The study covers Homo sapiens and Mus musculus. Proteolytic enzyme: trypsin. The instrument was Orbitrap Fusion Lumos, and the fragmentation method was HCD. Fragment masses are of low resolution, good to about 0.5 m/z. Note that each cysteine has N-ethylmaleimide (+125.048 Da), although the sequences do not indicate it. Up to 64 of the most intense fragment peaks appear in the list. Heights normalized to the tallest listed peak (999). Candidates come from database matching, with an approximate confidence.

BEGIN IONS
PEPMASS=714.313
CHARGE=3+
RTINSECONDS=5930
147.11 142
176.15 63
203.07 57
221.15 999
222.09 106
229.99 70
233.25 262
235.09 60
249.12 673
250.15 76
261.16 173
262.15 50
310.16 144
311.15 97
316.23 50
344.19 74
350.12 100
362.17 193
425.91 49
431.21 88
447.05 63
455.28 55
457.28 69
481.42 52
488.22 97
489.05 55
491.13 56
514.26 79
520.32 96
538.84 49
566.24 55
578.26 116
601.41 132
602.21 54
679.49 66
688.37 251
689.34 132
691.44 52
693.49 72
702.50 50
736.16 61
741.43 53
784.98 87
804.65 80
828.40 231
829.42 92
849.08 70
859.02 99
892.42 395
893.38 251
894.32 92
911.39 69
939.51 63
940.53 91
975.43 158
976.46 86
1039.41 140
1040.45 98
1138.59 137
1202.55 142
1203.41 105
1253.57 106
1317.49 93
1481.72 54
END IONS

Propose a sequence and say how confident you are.
TFIFSDLDYM[+15.9949]GM[+15.9949]SSGFYK - 0.99

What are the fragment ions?
y1+ 147.11, a2+ 221.15, b2+ 249.12, y2+ 310.16, b3-H2O+ 344.19, b3+ 362.17, y3+ 457.28, y4+ 514.26, y9++ 520.32, b5-H2O+ 578.26, y5+ 601.41, y6+ 688.37, y6+ isotope 689.34, y8+ 892.42, y8+ isotope 893.38, b8+ 939.51, y9+ 1039.41, y9+ isotope 1040.45, y10+ 1202.55, y10+ isotope 1203.41, y11+ 1317.49